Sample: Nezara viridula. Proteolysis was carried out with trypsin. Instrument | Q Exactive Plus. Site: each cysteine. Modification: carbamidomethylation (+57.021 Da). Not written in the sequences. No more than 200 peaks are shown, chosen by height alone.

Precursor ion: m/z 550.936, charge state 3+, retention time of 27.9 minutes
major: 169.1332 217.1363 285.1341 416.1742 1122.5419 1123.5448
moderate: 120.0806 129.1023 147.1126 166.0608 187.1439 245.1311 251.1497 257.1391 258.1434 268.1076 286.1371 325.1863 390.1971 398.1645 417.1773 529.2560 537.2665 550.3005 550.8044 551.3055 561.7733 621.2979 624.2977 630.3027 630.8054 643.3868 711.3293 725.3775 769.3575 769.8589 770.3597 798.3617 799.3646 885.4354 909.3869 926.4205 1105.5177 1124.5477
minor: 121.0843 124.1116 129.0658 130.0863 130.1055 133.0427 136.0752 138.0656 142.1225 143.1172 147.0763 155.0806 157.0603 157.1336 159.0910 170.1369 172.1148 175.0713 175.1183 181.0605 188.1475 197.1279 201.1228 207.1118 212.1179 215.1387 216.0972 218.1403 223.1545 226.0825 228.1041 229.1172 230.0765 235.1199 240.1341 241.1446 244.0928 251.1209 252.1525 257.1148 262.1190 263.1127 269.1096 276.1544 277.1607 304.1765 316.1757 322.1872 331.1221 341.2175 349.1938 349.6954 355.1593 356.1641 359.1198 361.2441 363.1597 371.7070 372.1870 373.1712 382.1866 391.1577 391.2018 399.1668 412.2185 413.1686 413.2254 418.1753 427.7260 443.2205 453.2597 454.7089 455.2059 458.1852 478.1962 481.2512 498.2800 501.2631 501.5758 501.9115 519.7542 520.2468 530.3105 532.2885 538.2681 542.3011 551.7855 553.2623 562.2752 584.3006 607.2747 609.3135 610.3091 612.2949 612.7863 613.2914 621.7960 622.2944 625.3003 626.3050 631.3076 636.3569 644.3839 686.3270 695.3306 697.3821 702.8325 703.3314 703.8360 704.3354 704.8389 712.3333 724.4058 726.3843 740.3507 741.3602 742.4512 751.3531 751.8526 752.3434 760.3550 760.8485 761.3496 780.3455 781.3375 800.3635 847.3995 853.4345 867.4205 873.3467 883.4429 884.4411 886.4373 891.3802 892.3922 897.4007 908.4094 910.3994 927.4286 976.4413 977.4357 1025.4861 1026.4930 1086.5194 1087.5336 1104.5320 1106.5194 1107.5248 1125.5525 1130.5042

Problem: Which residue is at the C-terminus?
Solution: Lysine, symbol K.

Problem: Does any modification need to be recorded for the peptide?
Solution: Modifications to report: none.

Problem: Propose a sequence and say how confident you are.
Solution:
1. IMFHPVQSSSFNEK (very strong, 99%)

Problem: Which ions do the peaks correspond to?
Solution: 147.11 is y1 | 276.15 is y2 | 390.20 is y3 | 537.27 is y4 | 624.30 is y5 | 711.33 is y6 | 798.36 is y7 | 926.42 is y8 | 1025.49 is y9 | 1122.54 is y10 | 561.77 is y10^2 | 630.30 is y11^2 | 703.84 is y12^2 | 769.36 is y13^2 | 245.13 is b2 | 529.26 is b4 | 725.38 is b6 | 853.43 is b7 | 129.10 is y1-18 | 130.09 is y1-17 | 258.14 is y2-18 | 372.19 is y3-18 | 373.17 is y3-17 | 607.27 is y5-17 | 780.35 is y7-18 | 781.34 is y7-17 | 908.41 is y8-18 | 909.39 is y8-17 | 454.71 is y8-18^2 | 1104.53 is y10-18 | 1105.52 is y10-17 | 553.26 is y10-17^2 | 621.30 is y11-18^2 | 760.36 is y13-18^2 | 760.85 is y13-17^2 | 217.14 is a2 | 501.26 is a4 | 697.38 is a6 | 147.08 is internal SS-28 | 157.06 is internal SS-18 | 169.13 is internal PV-28 | 175.07 is internal SS | 197.13 is internal PV | 216.10 is internal QS | 226.08 is internal NE-18 | 235.12 is internal HP | 244.09 is internal NE | 257.14 is internal FH-28 | 262.12 is internal FN | 285.13 is internal FH | 325.19 is internal PVQ | 382.19 is internal FHP | 391.16 is internal FNE | 412.22 is internal PVQS | 416.17 is internal MFH | 481.25 is internal FHPV | 120.08 is F immonium | 121.08 is F immonium+i | 130.11 is y1-18+i | 170.14 is internal PV-28+i | 218.14 is a2+i | 277.16 is y2+i | 286.14 is internal FH+i | 391.20 is y3+i | 417.18 is internal MFH+i | 538.27 is y4+i | 562.28 is y10^2+i | 621.80 is y11-18^2+i | 622.29 is y11-18^2+2i | 625.30 is y5+i | 626.31 is y5+2i | 630.81 is y11^2+i | 631.31 is y11^2+2i | 704.34 is y12^2+i | 704.84 is y12^2+2i | 712.33 is y6+i | 726.38 is b6+i | 761.35 is y13-17^2+i | 769.86 is y13^2+i | 770.36 is y13^2+2i | 799.36 is y7+i | 800.36 is y7+2i | 927.43 is y8+i | 1026.49 is y9+i | 1106.52 is y10-17+i | 1107.52 is y10-17+2i | 1123.54 is y10+i | 1124.55 is y10+2i | 1125.55 is y10+3i